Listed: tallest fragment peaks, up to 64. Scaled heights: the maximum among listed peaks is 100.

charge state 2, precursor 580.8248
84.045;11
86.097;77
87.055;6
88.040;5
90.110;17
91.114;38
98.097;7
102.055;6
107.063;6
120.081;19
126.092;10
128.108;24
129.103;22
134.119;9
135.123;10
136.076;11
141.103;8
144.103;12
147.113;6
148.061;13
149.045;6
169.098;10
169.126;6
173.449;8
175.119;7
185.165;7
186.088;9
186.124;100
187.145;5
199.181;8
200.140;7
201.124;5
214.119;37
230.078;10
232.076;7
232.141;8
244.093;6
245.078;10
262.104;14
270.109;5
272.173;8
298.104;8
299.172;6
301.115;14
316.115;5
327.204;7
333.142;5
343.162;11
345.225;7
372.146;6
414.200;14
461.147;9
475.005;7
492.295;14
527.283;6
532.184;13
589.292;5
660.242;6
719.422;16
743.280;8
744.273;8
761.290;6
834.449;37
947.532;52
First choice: NVIDNLFLGR - 99%
Molecular formula: C52H85N15O15 | Calculated monoisotopic mass: 1159.6350 Da | Precursor error: +0.1 ppm | Bonds covered: 7 of 9 | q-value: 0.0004
Ion assignments:
84.045;11 n/a
86.097;77 immonium L/I
87.055;6 a1
88.040;5 immonium D
90.110;17 n/a
91.114;38 n/a
98.097;7 n/a
102.055;6 n/a
107.063;6 n/a
120.081;19 immonium F
126.092;10 n/a
128.108;24 n/a
129.103;22 n/a
134.119;9 n/a
135.123;10 n/a
136.076;11 n/a
141.103;8 n/a
144.103;12 n/a
147.113;6 n/a
148.061;13 n/a
149.045;6 n/a
169.098;10 n/a
169.126;6 n/a
173.449;8 n/a
175.119;7 y1
185.165;7 n/a
186.088;9 n/a
186.124;100 a2
187.145;5 n/a
199.181;8 n/a
200.140;7 n/a
201.124;5 n/a
214.119;37 b2
230.078;10 internal-DN
232.076;7 n/a
232.141;8 y2
244.093;6 n/a
245.078;10 n/a
262.104;14 n/a
270.109;5 n/a
272.173;8 n/a
298.104;8 n/a
299.172;6 n/a
301.115;14 n/a
316.115;5 n/a
327.204;7 b3
333.142;5 n/a
343.162;11 internal-IDN
345.225;7 y3
372.146;6 n/a
414.200;14 n/a
461.147;9 n/a
475.005;7 n/a
492.295;14 y4
527.283;6 n/a
532.184;13 n/a
589.292;5 n/a
660.242;6 n/a
719.422;16 y6
743.280;8 n/a
744.273;8 n/a
761.290;6 n/a
834.449;37 y7
947.532;52 y8

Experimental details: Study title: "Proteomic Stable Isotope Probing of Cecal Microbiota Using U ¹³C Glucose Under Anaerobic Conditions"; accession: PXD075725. Sample conditions: organism: mouse cecal microbiota; treatment: 100% U-13C glucose labelling; medium: deoxygenated M9 medium with 0.3 g/L sodium thioglycolate; setting: anaerobic incubation. Enzymatic digestion was performed using trypsin. Fragmentation was carried out by HCD, with Orbitrap Fusion Lumos as the instrument.